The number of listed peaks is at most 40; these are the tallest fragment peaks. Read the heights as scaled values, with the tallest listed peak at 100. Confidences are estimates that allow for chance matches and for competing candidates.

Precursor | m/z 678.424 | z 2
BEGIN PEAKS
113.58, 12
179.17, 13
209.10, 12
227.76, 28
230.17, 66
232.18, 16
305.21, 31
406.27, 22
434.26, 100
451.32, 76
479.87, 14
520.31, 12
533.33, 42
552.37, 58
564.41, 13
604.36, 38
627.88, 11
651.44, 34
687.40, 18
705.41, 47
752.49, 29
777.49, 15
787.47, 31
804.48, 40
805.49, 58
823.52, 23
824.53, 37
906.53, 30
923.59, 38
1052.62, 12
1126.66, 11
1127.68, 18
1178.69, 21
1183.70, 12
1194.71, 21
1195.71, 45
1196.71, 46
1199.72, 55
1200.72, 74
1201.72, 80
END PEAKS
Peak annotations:
y1 +K[+304.2071] 451.32
y2 +T 552.37
y3 +V 651.44
y4 +T 752.49
y5 +A 823.52
b1 +[+304.2071]-E 434.26
b2 +V 533.33
b3 +A 604.36
b4 +T 705.41
b5 +V 804.48
b4-H2O 687.40
a1 406.27
intact tag 305.21
Ranking:
  [+304.2071]-EVATVTK[+304.2071] | almost certain
Molecular formula: C48[13C]14H108N10[15N]4O18
From protein: DNA-directed RNA polymerase III subunit RPC5 (POLR3E, Q9NVU0)
Residues: 370-376
Observed mass: 1354.833 Da
Residues whose order the peaks leave open: none

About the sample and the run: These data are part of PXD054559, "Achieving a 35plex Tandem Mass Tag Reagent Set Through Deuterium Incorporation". Origin (species): Homo sapiens. Sample conditions: material: cells. The proteins underwent trypsin digestion. MS/MS fragmentation: HCD.